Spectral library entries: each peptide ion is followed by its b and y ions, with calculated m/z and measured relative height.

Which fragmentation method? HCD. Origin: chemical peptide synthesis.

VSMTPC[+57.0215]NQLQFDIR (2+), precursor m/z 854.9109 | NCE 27
175.119	6	y1
187.108	6	b2
288.203	30	y2
318.148	6	b3
403.230	8	y3
419.196	25	b4
516.249	1	b5
550.298	13	y4
597.290	2	y9++
645.817	100	y10++
676.279	1	b6
678.357	15	y5
696.340	24	y11++
761.861	2	y12++
790.322	1	b7
791.441	12	y6
805.377	2	y13++
918.381	2	b8
919.500	5	y7
1031.465	2	b9
1033.542	9	y8
1159.523	1	b10
1193.573	5	y9
1290.626	77	y10
1306.592	1	b11
1391.674	6	y11
1421.619	1	b12
1522.714	1	y12

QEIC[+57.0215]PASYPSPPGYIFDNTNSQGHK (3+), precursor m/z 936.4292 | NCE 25
258.108	12	b2
371.193	15	b3
531.223	7	b4
574.260	4	y10++
771.374	4	y7
837.897	100	y15++
929.940	71	y17++
949.408	13	b8
1000.444	4	y9
1011.471	30	y18++
1054.987	13	y19++
1090.506	6	y20++
1133.493	14	b10
1139.032	95	y21++
1147.513	12	y10
1219.047	26	y22++
1260.597	6	y11
1275.589	17	y23++
1577.734	5	y14
1674.787	5	y15

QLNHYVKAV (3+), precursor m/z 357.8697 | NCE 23
118.086	37	y1
189.123	28	y2
290.179	7	y5++
317.218	38	y3
358.708	32	y6++
415.730	100	y7++
416.287	27	y4
472.272	29	y8++
477.761	58	b8++
579.350	26	y5
716.409	4	y6
755.383	11	b6

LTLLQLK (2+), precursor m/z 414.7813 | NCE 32
147.113	19	y1
215.139	58	b2
260.197	51	y2
307.715	2	y5++
328.223	12	b3
388.255	33	y3
441.307	2	b4
501.340	70	y4
569.366	5	b5
614.424	100	y5
715.471	81	y6

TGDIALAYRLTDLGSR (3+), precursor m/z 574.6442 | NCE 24
159.076	13	b2
175.119	1	y1
262.151	1	y2
274.103	40	b3
319.172	1	y3
324.669	1	y6++
387.187	11	b4
432.257	9	y4
458.225	10	b5
459.262	2	y8++
481.259	2	b9++
537.801	1	b10++
540.793	14	y9++
547.283	3	y5
571.309	4	b6
576.312	36	y10++
588.325	1	b11++
632.854	52	y11++
642.346	2	b7
645.838	1	b12++
648.331	2	y6
668.373	100	y12++
702.380	1	b13++
724.915	25	y13++
730.891	1	b14++
761.415	2	y7
774.407	1	b15++
782.428	29	y14++
805.409	1	b8
810.939	15	y15++
961.510	1	b9
1074.594	1	b10

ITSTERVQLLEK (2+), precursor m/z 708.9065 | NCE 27
147.113	94	y1
215.139	47	b2
276.155	100	y2
389.239	52	y3
458.248	31	b8++
502.324	31	y4
514.790	40	b9++
558.325	5	y9++
571.332	8	b10++
601.841	40	y10++
630.382	10	y5
635.854	12	b11++
652.364	83	y11++
729.451	6	y6
787.431	16	b7
885.552	17	y7
915.489	52	b8
1014.594	7	y8
1028.573	88	b9
1115.642	11	y9
1141.658	99	b10
1202.674	47	y10
1270.700	97	b11
1303.722	13	y11

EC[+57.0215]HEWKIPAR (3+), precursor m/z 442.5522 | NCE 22
172.108	12	y3++
175.119	7	y1
228.650	6	y4++
246.156	2	y2
290.081	5	b2
292.698	2	y5++
343.209	100	y3
385.737	26	y6++
435.682	11	b6++
450.259	5	y7++
456.293	23	y4
492.224	21	b7++
518.788	28	y8++
556.182	13	b4
584.388	3	y5
598.803	9	y9++
742.261	7	b5
870.356	7	b6

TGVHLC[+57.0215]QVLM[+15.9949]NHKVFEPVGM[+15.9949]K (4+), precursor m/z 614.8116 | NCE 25
147.113	10	y1
159.076	10	b2
258.145	4	b3
274.149	56	y5++
294.148	6	y2
351.170	17	y3
395.204	9	b4
398.692	31	b7++
448.226	36	b8++
450.238	8	y4
504.768	11	b9++
508.288	10	b5
512.259	6	b13+++
521.267	20	y13+++
525.786	7	y9++
545.282	17	b14+++
547.291	87	y5
554.290	8	y14+++
578.286	7	b10++
594.304	31	b15+++
594.316	31	y10++
637.319	48	b16+++
650.320	8	y16+++
651.337	22	y11++
668.318	11	b6
669.669	6	b17+++
676.333	12	y6
688.014	11	y17+++
721.699	7	b19+++
724.855	56	y12++
733.701	26	y18+++
766.723	14	y19+++
767.885	9	b13++
770.711	7	b20+++
781.397	100	y13++
785.731	19	y20+++
796.377	33	b7
823.402	16	y7
830.931	22	y14++
895.445	29	b8
922.470	8	y8
955.474	17	b16++

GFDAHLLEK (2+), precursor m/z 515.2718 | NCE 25
147.113	58	y1
205.097	72	b2
276.155	30	y2
320.124	68	b3
320.195	6	y5++
355.713	29	y6++
377.698	1	b7++
389.239	27	y3
391.161	10	b4
413.227	100	y7++
442.219	1	b8++
486.761	44	y8++
502.324	34	y4
528.220	22	b5
639.382	46	y5
641.304	22	b6
710.420	36	y6
754.388	22	b7
825.446	94	y7
883.431	34	b8